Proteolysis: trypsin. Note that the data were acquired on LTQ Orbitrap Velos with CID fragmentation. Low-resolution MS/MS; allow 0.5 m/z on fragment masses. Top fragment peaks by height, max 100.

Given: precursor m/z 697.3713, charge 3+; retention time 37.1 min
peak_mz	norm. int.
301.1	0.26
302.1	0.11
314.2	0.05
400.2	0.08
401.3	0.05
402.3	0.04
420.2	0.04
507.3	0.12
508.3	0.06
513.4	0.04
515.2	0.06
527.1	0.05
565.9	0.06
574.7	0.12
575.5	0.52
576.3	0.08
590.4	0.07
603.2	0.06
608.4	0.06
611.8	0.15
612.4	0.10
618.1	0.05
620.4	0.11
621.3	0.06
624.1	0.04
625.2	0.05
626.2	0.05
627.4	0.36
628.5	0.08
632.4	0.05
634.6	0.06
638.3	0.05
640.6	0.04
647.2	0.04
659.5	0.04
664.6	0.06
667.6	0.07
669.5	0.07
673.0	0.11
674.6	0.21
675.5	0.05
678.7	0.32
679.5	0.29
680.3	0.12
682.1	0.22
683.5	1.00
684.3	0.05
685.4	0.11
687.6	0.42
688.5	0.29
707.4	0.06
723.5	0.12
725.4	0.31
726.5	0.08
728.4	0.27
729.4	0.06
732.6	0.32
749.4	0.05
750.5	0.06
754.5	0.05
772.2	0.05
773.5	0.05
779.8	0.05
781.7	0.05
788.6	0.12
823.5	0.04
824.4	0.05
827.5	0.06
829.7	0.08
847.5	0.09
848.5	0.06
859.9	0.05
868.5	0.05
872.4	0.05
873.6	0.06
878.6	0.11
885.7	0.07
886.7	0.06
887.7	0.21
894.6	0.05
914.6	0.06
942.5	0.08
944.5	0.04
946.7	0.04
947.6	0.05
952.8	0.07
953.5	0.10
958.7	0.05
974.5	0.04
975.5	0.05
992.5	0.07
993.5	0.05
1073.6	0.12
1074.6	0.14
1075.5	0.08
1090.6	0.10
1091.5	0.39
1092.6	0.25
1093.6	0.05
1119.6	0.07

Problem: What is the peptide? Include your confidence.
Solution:
- GKMPTPLPPTQDVTPQVQR [99%]

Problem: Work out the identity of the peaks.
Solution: 627.4 y5+, 728.4 y6+, 827.5 y7+, 942.5 y8+, 683.5 y12++, 788.6 y14++, 887.7 y16++, 678.7 y18+++, 515.2 b5+, 612.4 b6+, 725.4 b7+, 574.7 b11++, 682.1 b13++, 732.6 b14++, 674.6 y12-H2O++, 878.6 y16-H2O++, 723.5 b14-H2O++, 628.5 y5+ M+1, 726.5 b7+ M+1, 729.4 y6+ M+1

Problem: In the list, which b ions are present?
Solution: b5, b6, b7, b11, b13 and b14.

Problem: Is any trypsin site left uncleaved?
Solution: The peptide has 1, after K2.

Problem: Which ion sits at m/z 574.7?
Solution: m/z 574.7 corresponds to b11++, i.e. the first 11 residues (GKMPTPLPPTQ), charge 2+.

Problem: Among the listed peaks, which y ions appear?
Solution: y5, y6, y7, y8, y12, y14, y16 and y18.